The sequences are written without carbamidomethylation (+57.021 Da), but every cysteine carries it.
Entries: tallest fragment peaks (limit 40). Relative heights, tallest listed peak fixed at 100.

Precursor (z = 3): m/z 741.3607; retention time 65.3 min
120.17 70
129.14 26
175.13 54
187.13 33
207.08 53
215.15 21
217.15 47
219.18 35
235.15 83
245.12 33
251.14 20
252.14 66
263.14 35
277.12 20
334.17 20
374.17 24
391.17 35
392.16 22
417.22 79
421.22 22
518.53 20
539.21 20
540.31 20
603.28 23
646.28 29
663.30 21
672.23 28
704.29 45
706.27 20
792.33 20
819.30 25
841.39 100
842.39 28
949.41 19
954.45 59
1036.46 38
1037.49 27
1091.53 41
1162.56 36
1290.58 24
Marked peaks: 175.13 y1, 417.22 y3, 603.28 y5, 704.29 y6, 841.39 y7, 421.22 y7++, 954.45 y8, 1091.53 y9, 1162.56 y10, 1290.58 y11, 646.28 y11++, 252.14 b2, 672.23 b6, 819.30 b7, 539.21 b5-H2O, 120.17 Imm-F, 842.39 y7 13C
Ranking:
1. HNSFADFLQAHLHTADLER - confident, 99%
Modified residues: none | Error: -2.8 ppm | Intensity explained: 52% | Organism: Homo sapiens | Observed mass: 2221.060 Da

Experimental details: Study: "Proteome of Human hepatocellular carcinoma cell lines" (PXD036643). In terms of species, the sample is from Homo sapiens. The sample: run type: fraction series; strain: HCCLM3; material: cultured cells; health: hepatocellular carcinoma; medium: DMEM with 10% fetal bovine serum; extract: whole-cell lysate tryptic peptides, high-pH reversed-phase fractionated; fraction: 6. The sample was digested using trypsin. Instrument = Q Exactive HF; fragmentation = HCD. Low-resolution MS/MS; allow 0.5 m/z on fragment masses.